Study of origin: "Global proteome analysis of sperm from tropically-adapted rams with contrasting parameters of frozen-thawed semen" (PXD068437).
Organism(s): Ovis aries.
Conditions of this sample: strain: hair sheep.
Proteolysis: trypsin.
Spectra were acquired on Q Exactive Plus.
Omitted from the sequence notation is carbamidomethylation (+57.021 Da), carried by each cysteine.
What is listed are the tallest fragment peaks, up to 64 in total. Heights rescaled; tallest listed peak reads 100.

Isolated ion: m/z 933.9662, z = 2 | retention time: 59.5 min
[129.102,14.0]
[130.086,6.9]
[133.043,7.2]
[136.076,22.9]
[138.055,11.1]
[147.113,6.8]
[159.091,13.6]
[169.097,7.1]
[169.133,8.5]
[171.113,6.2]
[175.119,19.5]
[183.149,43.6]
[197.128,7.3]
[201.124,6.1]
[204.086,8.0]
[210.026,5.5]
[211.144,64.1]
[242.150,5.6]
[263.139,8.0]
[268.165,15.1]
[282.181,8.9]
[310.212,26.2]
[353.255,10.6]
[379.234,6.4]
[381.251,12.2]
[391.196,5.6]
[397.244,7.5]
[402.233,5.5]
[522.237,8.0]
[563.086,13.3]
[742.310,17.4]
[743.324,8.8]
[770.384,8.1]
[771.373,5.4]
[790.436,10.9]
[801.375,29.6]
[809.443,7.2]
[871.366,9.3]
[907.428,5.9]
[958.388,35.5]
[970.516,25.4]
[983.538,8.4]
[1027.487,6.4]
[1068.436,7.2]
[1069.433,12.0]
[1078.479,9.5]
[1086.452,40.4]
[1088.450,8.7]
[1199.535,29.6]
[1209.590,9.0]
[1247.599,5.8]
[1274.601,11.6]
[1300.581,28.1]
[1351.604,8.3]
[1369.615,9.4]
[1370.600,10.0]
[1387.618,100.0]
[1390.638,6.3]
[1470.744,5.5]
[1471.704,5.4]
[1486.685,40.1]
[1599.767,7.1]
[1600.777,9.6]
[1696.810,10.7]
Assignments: 175.12 (y1) | 391.20 (y3) | 522.24 (y4) | 742.31 (y6) | 871.37 (y7) | 958.39 (y8) | 1086.45 (y9) | 1199.54 (y10) | 1300.58 (y11) | 1387.62 (y12) | 1486.69 (y13) | 1599.77 (y14) | 1696.81 (y15) | 171.11 (b2) | 268.17 (b3) | 381.25 (b4) | 1068.44 (y9-H2O) | 1069.43 (y9-NH3) | 1369.62 (y12-H2O) | 1370.60 (y12-NH3) | 353.26 (a4) | 169.10 (AP internal) | 183.15 (PL-CO internal) | 211.14 (PL internal) | 242.15 (LQ internal) | 282.18 (APL internal) | 310.21 (PLV internal) | 397.24 (PLVS internal) | 136.08 (immonium Y) | 1600.78 (y14 13C)
Proposed peptides:
1) VAPLVSTLQSEGYMSER	confident
Monoisotopic mass: 1865.9193 Da | Mass error: -0.8 ppm | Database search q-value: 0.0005 | Neutral mass: 1865.918 Da | Residues whose order the peaks leave open: V1-A2, G12-Y13, S15-E16